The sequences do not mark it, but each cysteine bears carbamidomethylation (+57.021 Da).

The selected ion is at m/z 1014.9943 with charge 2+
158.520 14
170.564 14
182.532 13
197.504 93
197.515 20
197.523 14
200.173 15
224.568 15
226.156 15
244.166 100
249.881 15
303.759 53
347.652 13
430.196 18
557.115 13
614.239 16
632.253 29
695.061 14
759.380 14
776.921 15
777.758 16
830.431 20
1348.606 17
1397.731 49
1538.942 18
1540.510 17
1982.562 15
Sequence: GDKESDPATINAATDLDAPK, probability 0.90
Monoisotopic mass: 2027.9647 Da | Explained intensity: 39% | Bonds covered: 5 of 19 | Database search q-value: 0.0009 | From protein: Tenascin (TNC, A0A3Q2HD92) | Protein positions: 970-989 | Organism: Equus caballus | Neutral mass: 2027.974 Da
Assignments: 244.166 [y2]; 1397.731 [y14]; 632.253 [b6]; 830.431 [y8]; 430.196 [b4]; 614.239 [b6-H2O]; 226.156 [y2-H2O]; 759.380 [y7]

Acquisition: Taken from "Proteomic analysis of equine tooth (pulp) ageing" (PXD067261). The sample was obtained from Equus caballus. The sample: material: dental pulp of cheek tooth; extract: guanidine hydrochloride extract. Proteolysis was carried out with trypsin. The measurements were made on Q Exactive HF.